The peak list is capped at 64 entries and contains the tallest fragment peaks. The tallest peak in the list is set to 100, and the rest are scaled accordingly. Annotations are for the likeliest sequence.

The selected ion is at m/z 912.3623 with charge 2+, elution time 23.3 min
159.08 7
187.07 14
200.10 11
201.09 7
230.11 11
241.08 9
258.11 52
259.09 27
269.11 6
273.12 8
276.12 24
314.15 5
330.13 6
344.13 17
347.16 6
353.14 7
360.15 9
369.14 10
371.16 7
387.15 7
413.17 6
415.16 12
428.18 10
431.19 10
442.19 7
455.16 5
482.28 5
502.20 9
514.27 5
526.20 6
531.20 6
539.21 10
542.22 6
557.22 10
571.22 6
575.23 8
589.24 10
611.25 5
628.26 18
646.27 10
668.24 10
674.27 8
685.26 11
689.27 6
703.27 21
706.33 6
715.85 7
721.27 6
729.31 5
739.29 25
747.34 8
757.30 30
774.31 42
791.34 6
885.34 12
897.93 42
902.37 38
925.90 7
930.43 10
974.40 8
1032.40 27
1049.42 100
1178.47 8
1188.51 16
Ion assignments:
  276.12 y(2) +QE
  347.16 y(3) +A
  1049.42 y(10)
  1178.47 y(11) +E
  187.07 b(2) +GE
  258.11 b(3) +A
  575.23 b(6) +STE
  646.27 b(7) +A
  259.09 y(2)-NH3
  330.13 y(3)-NH3
  531.20 y(5)-NH3
  689.27 y(7)-NH3
  1032.40 y(10)-NH3
  428.18 b(5)-H2O
  557.22 b(6)-H2O
  628.26 b(7)-H2O
  757.30 b(8)-H2O
  159.08 a(2)
  230.11 a(3)
  200.10 AQ internal
  201.09 EA internal
  273.12 SNA internal
  314.15 NAQ internal
  344.13 PMD internal
  360.15 ASSN internal
  415.16 PMDA internal
  502.20 PMDAS internal
Best hit: GEASTEAEPMDASSNAQE
How sure: good
Chemical formula: C70H110N20O35S | Calculated mass: 1822.7163 Da | Matched intensity: 53% | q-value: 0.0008 | Precursor neutral mass: 1822.710 Da | Residues the ladder does not order: G1-E2, S4-E6, P9-N15, Q17-E18

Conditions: The sample analysed here came from Arabidopsis thaliana. Recorded for this sample: strain: PSB-D; material: cell suspension culture. The enzyme used for digestion was trypsin. Instrument | Q Exactive.